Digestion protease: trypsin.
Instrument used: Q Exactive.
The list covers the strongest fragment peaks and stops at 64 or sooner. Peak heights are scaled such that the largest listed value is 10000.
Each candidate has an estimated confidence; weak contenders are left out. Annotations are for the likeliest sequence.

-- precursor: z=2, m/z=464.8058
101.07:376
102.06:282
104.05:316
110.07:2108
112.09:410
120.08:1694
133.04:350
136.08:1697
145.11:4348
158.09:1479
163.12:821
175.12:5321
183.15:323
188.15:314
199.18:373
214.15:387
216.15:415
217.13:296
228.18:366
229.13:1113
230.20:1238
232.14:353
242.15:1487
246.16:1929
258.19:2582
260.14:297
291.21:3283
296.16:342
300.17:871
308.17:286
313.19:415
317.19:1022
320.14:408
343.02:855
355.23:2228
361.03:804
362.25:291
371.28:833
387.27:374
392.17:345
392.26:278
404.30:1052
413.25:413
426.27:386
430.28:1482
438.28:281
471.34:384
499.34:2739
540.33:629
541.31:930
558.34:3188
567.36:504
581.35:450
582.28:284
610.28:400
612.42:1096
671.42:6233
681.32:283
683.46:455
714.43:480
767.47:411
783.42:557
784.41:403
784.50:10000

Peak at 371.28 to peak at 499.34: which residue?
Gap of 128.06 observed, consistent with residue mass 128.06 for glutamine (Q).

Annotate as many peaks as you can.
y1 175.12; y2 246.16; y3 317.19; y4 430.28; y5 558.34; y6 671.42; b1 258.19; b2 371.28; b3 499.34; b4 612.42; b5 683.46; y1-NH3 158.09; y2-NH3 229.13; y3-NH3 300.17; y4-NH3 413.25; y5-NH3 541.31; a1 230.20; a3 471.34; internal-IQ-CO 214.15; internal-IQ 242.15; internal-QIA 313.19; internal-IQI 355.23; internal-IQIA 426.27; Imm-Q 101.07; Imm-R-NH3 112.09; whole tag 145.11

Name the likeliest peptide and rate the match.
[iTRAQ4plex]-LIQIAAR (confidence 95%); alternatively [iTRAQ4plex]-ILQLAAR (confidence 5%)

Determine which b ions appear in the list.
b1, b2, b3, b4 and b5.

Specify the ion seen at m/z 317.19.
You are looking at y3 at m/z 317.19, which corresponds to the last 3 residues (AAR), charge 1+.